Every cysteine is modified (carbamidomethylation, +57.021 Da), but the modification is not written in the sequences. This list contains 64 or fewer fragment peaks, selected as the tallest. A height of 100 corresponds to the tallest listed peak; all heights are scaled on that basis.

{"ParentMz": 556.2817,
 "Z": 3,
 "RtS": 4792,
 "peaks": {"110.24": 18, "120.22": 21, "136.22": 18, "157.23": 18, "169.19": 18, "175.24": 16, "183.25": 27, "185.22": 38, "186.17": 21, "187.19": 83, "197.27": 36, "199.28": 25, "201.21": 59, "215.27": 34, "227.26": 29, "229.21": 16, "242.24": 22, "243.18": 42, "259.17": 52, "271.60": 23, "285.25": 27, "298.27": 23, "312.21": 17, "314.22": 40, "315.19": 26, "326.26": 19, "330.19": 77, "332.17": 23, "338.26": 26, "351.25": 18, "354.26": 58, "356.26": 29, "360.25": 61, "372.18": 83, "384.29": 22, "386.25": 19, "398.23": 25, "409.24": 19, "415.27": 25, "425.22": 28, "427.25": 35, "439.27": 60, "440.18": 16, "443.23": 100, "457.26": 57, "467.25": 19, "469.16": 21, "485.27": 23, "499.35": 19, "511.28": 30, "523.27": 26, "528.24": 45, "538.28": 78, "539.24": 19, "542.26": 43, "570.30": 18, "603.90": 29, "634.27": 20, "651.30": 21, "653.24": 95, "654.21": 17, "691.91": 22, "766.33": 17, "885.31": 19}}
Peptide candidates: {"(+26)-LGYPITDDLDVYTR": "90%"}
Modified residues: an acetaldehyde adduct on the N-terminus
Monoisotopic mass: 1665.8250 Da
Mass error: -1.0 ppm
Intensity explained: 26%
Backbone bonds with an ion: 9 of 13
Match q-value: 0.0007
Measured neutral mass: 1665.823 Da
Stretches of unproven order: L1-G2, T6-D8, Y12-T13
Assignments:
y1 175.24
y3 439.27
y4 538.28
y5 653.24
y6 766.33
b2 197.27
b3 360.25
b4 457.26
b5 570.30
a2 169.19
a3 332.17
imm(Y) 136.22
y3 13C 440.18
y4 13C 539.24
y5 13C 654.21

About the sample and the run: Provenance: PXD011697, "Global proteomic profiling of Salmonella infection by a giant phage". Sampled organism(s): Salmonella phage SPN3US. Conditions of this sample: material: cells; medium: M9CA medium with glucose. Enzyme used for proteolysis: trypsin. Mass spectrometer: Orbitrap Fusion Lumos. Fragments were measured at unit resolution, so match them within 0.5 m/z.